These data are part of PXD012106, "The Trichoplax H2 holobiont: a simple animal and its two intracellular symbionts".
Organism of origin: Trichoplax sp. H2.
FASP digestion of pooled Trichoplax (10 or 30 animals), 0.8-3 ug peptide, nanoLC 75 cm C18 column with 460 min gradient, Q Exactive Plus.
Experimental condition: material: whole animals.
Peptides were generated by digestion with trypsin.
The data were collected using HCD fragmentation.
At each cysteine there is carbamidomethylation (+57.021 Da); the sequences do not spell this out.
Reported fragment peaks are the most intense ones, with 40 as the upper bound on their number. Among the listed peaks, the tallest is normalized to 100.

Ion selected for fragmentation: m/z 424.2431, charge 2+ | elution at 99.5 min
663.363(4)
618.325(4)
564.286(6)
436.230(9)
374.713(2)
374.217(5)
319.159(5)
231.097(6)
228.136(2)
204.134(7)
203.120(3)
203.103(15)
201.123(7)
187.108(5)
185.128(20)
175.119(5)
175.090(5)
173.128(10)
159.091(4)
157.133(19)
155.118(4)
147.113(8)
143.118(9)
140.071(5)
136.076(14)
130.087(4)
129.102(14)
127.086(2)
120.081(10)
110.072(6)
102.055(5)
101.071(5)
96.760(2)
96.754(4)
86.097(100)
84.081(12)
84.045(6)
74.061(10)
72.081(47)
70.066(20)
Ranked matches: {"LAVQFNR": 0.90}
PTMs: none; Error: +0.5 ppm; Share of listed intensity explained: 53%; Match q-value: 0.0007; Source protein: Ras-GAP domain-containing protein (TRIADDRAFT_37304, B3RR54); Order taken from the database: L1-A2, F5-N6
Annotation: 72.081 imm. V, 84.045 imm. Q-NH3, 86.097 imm. L/I, 101.071 imm. Q, 120.081 imm. F, 157.133 a2, 175.119 y1, 185.128 b2, 228.136 internal-VQ, 436.230 y3, 564.286 y4